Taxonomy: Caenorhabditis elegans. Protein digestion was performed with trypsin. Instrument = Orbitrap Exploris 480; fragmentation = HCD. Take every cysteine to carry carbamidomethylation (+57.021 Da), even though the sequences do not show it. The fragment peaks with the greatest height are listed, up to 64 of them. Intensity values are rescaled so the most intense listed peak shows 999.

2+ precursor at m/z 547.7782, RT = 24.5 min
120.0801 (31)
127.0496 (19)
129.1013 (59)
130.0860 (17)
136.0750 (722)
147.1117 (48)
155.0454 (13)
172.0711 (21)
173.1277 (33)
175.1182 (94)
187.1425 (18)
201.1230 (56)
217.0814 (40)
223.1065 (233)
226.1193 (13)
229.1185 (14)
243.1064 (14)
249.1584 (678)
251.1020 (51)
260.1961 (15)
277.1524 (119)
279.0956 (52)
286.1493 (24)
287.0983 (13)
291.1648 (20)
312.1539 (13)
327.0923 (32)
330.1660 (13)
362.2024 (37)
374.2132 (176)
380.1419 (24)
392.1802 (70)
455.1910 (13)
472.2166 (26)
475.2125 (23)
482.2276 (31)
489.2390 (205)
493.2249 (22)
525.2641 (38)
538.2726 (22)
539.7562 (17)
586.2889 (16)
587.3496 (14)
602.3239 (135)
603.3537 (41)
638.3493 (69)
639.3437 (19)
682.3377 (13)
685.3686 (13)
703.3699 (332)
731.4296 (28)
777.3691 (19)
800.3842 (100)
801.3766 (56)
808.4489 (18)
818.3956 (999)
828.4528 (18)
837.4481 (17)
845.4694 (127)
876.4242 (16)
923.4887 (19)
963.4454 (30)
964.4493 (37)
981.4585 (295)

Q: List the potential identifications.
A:
1) GNDGILYAGSK - very high

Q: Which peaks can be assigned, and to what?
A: 129.10 y1-H2O | 130.09 y1-NH3 | 136.08 imm. Y | 147.11 y1 | 155.05 b2-NH3 | 172.07 b2 | 287.10 b3 | 291.16 y3 | 327.09 b4-NH3 | 362.20 y4 | 525.26 y5 | 638.35 y6 | 808.45 y8 | 923.49 y9